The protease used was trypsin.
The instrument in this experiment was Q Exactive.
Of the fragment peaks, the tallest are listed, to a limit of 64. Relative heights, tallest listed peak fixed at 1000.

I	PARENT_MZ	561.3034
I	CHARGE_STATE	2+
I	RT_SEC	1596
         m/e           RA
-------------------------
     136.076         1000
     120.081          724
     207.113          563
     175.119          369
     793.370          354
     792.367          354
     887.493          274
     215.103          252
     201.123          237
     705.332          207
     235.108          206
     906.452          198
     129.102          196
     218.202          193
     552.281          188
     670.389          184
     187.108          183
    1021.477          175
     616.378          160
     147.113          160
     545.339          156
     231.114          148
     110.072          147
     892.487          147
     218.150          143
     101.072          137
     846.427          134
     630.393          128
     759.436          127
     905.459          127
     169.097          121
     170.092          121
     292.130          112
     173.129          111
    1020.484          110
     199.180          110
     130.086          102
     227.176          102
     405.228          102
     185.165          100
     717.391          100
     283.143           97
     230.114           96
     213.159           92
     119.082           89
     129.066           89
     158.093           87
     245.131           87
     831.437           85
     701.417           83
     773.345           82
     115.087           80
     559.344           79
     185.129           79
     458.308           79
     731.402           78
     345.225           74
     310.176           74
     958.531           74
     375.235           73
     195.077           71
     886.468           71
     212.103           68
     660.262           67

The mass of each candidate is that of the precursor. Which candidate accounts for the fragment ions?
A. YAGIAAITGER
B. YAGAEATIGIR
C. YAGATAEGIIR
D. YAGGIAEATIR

B. The matched b and y ions number 6 for A, 9 for B, 7 for C and 5 for D.

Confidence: 0.99
Ion assignments:
136.08 → imm Y
158.09 → y1-NH3
175.12 → y1
207.11 → a2
235.11 → b2
292.13 → b3
345.23 → y3
458.31 → y4
630.39 → y6
759.44 → y7
887.49 → y9
958.53 → y10
Likely also present: VDLSGQDVMR (2+), giving b2 215.10, y3 405.23, y6 705.33, y7 792.37, y9 1020.48